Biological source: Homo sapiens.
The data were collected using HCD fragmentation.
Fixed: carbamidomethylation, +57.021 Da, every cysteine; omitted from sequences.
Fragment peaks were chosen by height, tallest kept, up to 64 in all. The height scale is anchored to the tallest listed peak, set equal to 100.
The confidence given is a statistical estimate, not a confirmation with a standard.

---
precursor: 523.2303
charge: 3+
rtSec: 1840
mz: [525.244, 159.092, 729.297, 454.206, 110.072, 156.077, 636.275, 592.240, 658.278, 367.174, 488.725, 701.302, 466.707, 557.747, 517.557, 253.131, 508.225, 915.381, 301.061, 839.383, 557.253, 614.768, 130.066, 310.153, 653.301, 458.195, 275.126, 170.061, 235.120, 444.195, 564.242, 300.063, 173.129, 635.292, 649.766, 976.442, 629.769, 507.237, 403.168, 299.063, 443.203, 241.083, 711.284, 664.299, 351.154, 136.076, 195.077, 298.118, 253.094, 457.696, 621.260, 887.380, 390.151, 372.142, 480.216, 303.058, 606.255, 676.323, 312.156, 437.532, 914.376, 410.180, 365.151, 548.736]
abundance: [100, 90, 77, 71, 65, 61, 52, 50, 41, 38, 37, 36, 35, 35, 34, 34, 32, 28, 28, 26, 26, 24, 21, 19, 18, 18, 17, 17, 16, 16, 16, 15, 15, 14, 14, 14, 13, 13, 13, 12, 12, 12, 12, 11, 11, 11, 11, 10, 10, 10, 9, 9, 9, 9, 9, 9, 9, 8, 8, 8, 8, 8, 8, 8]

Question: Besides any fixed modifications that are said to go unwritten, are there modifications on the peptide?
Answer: Yes, the peptide bears cyclisation to pyroglutamate on the N-terminus.

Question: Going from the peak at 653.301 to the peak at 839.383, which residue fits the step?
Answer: Subtraction gives 186.082, which matches the residue mass of tryptophan (W) (186.079).

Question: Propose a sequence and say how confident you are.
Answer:
1. [Gln->pyro-Glu]-QEVDHHWQASGGPH, probability 99%

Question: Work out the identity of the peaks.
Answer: y6 525.244, immonium W 159.092, b6 729.297, y5 454.206, immonium H 110.072, y1 156.077, y7-NH3 636.275, b5 592.240, b12++ 658.278, y4 367.174, y9++ 488.725, a6 701.302, p-NH3+++ 517.557, y2 253.131, b7 915.381, y8 839.383, y10++ 557.253, y11++ 614.768, y3 310.153, y7 653.301, b7++ 458.195, int. HH 275.126, y2-H2O 235.120, a5 564.242, y7-H2O 635.292, b12-NH3++ 649.766, y9 976.442, b11++ 629.769, y6-H2O 507.237, y12+++ 443.203, b2 241.083, b6-H2O 711.284, y12++ 664.299, int. DH 253.094, b11-NH3++ 621.260, a7 887.380, int. DHH 390.151, y9-NH3++ 480.216, y11-NH3++ 606.255, a3 312.156, y11+++ 410.180, b6++ 365.151, b9-H2O++ 548.736